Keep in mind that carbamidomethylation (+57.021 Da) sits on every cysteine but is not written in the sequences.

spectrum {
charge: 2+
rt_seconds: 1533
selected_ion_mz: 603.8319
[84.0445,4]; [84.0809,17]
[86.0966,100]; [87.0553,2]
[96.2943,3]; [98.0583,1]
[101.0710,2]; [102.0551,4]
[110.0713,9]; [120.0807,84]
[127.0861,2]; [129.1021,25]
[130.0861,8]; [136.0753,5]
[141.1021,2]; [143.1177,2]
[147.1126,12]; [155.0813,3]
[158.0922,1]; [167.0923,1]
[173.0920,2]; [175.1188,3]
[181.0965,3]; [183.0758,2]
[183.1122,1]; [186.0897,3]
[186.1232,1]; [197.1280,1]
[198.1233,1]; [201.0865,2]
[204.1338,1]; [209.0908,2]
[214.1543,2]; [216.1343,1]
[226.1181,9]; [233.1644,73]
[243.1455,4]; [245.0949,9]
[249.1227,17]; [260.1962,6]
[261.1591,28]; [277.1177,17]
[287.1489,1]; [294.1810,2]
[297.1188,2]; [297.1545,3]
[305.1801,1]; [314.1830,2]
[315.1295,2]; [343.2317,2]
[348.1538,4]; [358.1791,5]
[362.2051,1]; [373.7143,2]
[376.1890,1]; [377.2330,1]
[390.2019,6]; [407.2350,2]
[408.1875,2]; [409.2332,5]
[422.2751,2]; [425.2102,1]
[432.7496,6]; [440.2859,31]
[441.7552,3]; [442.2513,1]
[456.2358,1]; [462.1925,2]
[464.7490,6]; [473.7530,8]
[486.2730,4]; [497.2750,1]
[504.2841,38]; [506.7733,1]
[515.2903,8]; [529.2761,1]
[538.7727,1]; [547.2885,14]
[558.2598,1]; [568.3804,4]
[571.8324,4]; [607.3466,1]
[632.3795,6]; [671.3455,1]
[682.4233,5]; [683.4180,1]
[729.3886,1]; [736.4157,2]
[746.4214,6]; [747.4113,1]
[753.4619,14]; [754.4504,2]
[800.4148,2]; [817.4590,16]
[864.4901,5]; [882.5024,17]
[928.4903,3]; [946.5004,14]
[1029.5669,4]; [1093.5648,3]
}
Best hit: IFEANKPM(+15.99)LK
P(correct): 0.99
Modified residues: oxidation on M8 | Formula: C55H91N13O15S | Theoretical neutral mass: 1205.6478 Da | Backbone bonds with an ion: 9 of 9 | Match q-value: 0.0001 | Protein: Potassium binding protein Kbp (kbp, P0ADE6) | Taxon: Escherichia coli | Precursor neutral mass: 1205.649 Da
Fragment matches:
* 86.0966 = Imm-L/I
* 120.0807 = Imm-F
* 233.1644 = a2
* 504.2841 = y4
* 440.2859 = y4-64
* 261.1591 = b2
* 129.1021 = y1-18
* 882.5024 = y8-64
* 249.1227 = int. FE-28
* 84.0809 = Imm-K-17
* 277.1177 = int. FE
* 817.4590 = y7
* 547.2885 = y9^2
* 946.5004 = y8
* 753.4619 = y7-64
* 147.1126 = y1
* 245.0949 = int. PM(+15.99)
* 130.0861 = y1-17
* 473.7530 = y8^2
* 515.2903 = y9-64^2
* 464.7490 = y8-18^2
* 746.4214 = y6
* 260.1962 = y2
* 632.3795 = y5
* 390.2019 = b3
* 358.1791 = int. PM(+15.99)L
* 682.4233 = y6-64
* 409.2332 = y7^2
* 243.1455 = b2-18
* 102.0551 = Imm-E
* 84.0445 = Imm-E-18
* 568.3804 = y5-64
* 486.2730 = y4-18
* 348.1538 = int. FEA
* 1029.5669 = y9-64
* 571.8324 = parent-64^2
* 928.4903 = y8-18
* 1093.5648 = y9
* 441.7552 = y8-64^2
* 173.0920 = int. EA-28
* 315.1295 = int. EAN
* 343.2317 = y3-64
* 407.2350 = y3
* 183.0758 = int. EA-18
* 297.1188 = int. EAN-18
* 373.7143 = y6^2
* 314.1830 = int. ANK
* 201.0865 = int. EA
* 87.0553 = Imm-N
* 377.2330 = y7-64^2
* 538.7727 = y9-17^2
* 729.3886 = y6-17
* 362.2051 = a3
* 558.2598 = b5-17

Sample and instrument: Taxonomy: Escherichia coli. Protease: trypsin. Acquisition details: instrument Q Exactive, fragmentation HCD.